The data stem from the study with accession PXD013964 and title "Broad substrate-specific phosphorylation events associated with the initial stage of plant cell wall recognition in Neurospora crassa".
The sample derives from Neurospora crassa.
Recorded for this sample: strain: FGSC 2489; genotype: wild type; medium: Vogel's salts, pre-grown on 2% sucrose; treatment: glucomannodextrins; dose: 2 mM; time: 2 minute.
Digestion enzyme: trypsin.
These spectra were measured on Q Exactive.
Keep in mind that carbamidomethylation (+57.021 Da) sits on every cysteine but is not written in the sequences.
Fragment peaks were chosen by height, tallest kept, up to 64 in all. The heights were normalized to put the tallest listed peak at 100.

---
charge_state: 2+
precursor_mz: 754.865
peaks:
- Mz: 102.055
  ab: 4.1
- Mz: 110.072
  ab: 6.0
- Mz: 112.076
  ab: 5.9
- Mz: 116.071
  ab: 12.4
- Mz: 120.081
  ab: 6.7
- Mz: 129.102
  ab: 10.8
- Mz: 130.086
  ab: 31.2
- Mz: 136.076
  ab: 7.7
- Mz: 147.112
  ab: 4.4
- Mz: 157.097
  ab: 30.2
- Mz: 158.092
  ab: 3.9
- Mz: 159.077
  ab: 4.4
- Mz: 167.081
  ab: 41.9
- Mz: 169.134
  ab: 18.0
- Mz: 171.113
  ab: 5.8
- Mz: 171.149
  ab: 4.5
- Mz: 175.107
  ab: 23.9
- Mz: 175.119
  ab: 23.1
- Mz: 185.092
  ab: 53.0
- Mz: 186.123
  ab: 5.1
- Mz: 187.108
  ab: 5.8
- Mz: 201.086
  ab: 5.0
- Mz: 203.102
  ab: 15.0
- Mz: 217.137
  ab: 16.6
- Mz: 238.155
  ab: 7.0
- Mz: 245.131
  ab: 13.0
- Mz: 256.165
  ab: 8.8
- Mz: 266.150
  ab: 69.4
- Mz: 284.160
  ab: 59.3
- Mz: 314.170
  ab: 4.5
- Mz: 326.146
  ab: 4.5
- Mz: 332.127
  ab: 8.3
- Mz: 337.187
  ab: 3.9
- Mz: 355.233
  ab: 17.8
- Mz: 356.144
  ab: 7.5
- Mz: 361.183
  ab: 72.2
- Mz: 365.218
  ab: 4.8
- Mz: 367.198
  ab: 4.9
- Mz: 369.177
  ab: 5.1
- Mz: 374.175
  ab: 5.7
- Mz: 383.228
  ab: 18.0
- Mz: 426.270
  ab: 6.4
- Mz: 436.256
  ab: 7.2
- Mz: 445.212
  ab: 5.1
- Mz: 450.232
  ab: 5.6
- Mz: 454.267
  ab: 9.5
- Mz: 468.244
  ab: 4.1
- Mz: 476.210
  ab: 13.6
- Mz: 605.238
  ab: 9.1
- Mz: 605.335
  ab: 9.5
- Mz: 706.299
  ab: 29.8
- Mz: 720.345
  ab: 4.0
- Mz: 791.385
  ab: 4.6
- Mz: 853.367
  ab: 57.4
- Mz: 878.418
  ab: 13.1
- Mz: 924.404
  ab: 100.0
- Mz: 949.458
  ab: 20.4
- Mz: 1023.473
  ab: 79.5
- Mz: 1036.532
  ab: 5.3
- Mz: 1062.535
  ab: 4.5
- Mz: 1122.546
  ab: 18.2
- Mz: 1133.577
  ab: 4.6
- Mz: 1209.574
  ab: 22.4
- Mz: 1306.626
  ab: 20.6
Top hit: TTPSVVAFTEDGER [0.99]
Modified residues: none | Molecular formula: C64H101N17O25 | Bond coverage: 10 of 13 | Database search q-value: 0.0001 | Precursor neutral mass: 1507.715 Da | Residues whose order the peaks leave open: T9-E10, G12-E13
Peak identities: 102.055 -> imm(E), 120.081 -> imm(F), 158.092 -> y1-NH3, 171.113 -> internal-VA, 175.107 -> a2, 175.119 -> y1, 185.092 -> b2-H2O, 187.108 -> internal-SV, 203.102 -> b2, 266.150 -> internal-PSV-H2O, 284.160 -> internal-PSV, 361.183 -> y3, 369.177 -> b4-H2O, 383.228 -> internal-PSVV, 454.267 -> internal-PSVVA, 468.244 -> b5-H2O, 476.210 -> y4, 706.299 -> y6, 853.367 -> y7, 924.404 -> y8, 1023.473 -> y9, 1122.546 -> y10, 1209.574 -> y11, 1306.626 -> y12